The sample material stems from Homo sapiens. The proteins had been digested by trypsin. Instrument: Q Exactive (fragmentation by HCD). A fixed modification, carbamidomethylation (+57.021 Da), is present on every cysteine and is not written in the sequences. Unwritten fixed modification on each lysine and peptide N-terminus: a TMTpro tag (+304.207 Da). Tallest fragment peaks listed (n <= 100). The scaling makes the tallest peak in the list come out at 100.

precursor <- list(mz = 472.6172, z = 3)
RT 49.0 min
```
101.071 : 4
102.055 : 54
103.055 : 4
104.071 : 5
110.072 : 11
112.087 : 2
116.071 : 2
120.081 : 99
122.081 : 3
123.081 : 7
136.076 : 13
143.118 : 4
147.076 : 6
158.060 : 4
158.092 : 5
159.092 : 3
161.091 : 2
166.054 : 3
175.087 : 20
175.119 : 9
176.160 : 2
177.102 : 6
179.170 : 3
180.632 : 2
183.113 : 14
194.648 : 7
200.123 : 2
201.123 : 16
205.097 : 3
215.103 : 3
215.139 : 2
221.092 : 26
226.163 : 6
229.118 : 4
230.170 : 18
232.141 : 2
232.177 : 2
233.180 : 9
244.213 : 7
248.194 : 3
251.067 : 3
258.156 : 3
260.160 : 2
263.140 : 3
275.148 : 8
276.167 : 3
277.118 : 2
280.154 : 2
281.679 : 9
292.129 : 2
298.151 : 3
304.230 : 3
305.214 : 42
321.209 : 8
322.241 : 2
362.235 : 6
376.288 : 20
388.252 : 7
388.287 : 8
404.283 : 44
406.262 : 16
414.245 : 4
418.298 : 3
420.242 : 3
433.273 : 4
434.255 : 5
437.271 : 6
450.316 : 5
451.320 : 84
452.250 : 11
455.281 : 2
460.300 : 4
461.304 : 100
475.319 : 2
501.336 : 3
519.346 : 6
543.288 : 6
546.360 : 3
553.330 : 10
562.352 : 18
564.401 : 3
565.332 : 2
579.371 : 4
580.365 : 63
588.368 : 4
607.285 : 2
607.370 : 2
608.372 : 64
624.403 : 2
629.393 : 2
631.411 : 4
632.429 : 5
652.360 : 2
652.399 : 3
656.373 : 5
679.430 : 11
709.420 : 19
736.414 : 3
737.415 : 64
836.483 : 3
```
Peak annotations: 102.055 is imm. E; 120.081 is imm. F; 177.102 is int(GF-CO); 201.123 is int(EV-CO); 205.097 is int(GF); 226.163 is y1++; 229.118 is int(EV); 277.118 is int(FE); 281.679 is y2-H2O++; 305.214 is tag ion; 376.288 is a1; 404.283 is b1; 451.320 is y1; 461.304 is b2; 562.352 is y2-H2O; 580.365 is y2; 608.372 is b3; 679.430 is y3; 709.420 is a4; 737.415 is b4; 836.483 is b5
ID: VGFEVEK - 95%
PTMs: only the fixed ones
Monoisotopic mass: 1414.8317 Da
Intensity explained: 64%
Backbone bonds with an ion: 6 of 6
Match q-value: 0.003
From protein: Ataxin-10 (ATXN10, Q9UBB4)
Species: Homo sapiens
Measured neutral mass: 1414.830 Da
Residues the ladder does not order: none